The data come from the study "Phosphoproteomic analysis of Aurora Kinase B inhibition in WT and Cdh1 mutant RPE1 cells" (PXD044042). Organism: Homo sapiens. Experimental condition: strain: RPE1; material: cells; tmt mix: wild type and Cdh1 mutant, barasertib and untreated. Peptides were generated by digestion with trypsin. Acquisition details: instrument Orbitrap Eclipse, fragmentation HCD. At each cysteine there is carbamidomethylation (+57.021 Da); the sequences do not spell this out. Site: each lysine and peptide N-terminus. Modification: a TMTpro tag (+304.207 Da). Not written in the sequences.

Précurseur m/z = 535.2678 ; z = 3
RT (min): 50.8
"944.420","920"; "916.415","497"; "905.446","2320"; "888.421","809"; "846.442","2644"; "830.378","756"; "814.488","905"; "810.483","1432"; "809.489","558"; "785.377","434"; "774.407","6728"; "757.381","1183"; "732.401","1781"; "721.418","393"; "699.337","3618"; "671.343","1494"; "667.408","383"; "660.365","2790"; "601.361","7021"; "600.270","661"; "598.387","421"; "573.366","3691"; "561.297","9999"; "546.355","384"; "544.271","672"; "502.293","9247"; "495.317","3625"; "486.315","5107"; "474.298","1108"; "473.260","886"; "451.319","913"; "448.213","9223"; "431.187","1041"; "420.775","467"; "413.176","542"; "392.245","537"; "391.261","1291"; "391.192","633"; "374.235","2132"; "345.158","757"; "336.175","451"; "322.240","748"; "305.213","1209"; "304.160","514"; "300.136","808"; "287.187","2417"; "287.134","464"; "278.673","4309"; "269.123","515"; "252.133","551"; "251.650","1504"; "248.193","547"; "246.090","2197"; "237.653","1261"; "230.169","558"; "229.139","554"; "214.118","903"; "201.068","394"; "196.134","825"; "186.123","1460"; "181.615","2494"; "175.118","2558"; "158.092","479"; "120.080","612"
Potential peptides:
1) S(+79.97)QVMNVIGSER (0.99)
Modifications: phosphorylation on S1; Calculated monoisotopic mass: 1602.7761 Da; Share of listed intensity explained: 63%; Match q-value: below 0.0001; Protein match: Dedicator of cytokinesis protein 1 (DOCK1, Q14185); Position in protein: 1743-1753; Residues whose order the peaks leave open: S1-Q2
Peaks accounted for:
- 158.092: y1-NH3
- 175.118: y1
- 186.123: internal NV-CO
- 214.118: internal NV
- 246.090: internal MN
- 287.134: y2-NH3
- 304.160: y2
- 305.213: cleaved tag
- 345.158: internal VMN
- 391.192: y3
- 431.187: y4-NH3
- 448.213: y4
- 502.293: b2-H3PO4
- 544.271: y5-NH3
- 561.297: y5
- 600.270: b2
- 601.361: b3-H3PO4
- 660.365: y6
- 671.343: a3
- 699.337: b3
- 732.401: b4-H3PO4
- 757.381: y7-NH3
- 774.407: y7
- 830.378: b4
- 846.442: b5-H3PO4
- 888.421: y8-NH3
- 905.446: y8
- 944.420: b5